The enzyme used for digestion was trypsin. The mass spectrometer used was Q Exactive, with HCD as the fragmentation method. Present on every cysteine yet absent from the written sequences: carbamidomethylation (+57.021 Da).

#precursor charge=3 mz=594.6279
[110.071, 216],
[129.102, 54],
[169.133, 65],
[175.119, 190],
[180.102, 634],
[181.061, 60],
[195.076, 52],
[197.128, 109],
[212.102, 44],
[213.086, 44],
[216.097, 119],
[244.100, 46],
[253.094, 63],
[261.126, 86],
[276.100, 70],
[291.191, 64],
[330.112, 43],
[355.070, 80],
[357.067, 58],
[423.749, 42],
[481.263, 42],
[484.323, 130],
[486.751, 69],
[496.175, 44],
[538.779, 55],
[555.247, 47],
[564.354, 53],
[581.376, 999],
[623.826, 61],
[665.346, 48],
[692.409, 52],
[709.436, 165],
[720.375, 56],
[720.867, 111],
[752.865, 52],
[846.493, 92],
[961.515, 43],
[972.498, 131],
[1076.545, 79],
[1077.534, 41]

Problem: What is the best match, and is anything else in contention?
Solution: IM(+15.99)QM(+15.99)AVDDHQPPLVR
How sure: 0.99

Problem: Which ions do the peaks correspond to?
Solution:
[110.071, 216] [imm H],
[129.102, 54] [?],
[169.133, 65] [?],
[175.119, 190] [y1],
[180.102, 634] [?],
[181.061, 60] [?],
[195.076, 52] [?],
[197.128, 109] [b2-CH4SO],
[212.102, 44] [?],
[213.086, 44] [?],
[216.097, 119] [?],
[244.100, 46] [?],
[253.094, 63] [internal DH],
[261.126, 86] [b2],
[276.100, 70] [internal M(+15.99)Q],
[291.191, 64] [y5 2+],
[330.112, 43] [?],
[355.070, 80] [?],
[357.067, 58] [?],
[423.749, 42] [y7 2+],
[481.263, 42] [y8 2+],
[484.323, 130] [y4],
[486.751, 69] [?],
[496.175, 44] [internal DDHQ],
[538.779, 55] [y9 2+],
[555.247, 47] [?],
[564.354, 53] [y5-NH3],
[581.376, 999] [y5],
[623.826, 61] [y11 2+],
[665.346, 48] [?],
[692.409, 52] [y6-NH3],
[709.436, 165] [y6],
[720.375, 56] [?],
[720.867, 111] [?],
[752.865, 52] [y13-NH3 2+],
[846.493, 92] [y7],
[961.515, 43] [y8],
[972.498, 131] [?],
[1076.545, 79] [y9],
[1077.534, 41] [?]

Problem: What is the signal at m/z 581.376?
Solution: The peak at m/z 581.376 is assigned to y5, which represents the last 5 residues (PPLVR), charge 1+.

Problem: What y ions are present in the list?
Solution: y1, y4, y5, y6, y7, y8, y9 and y11.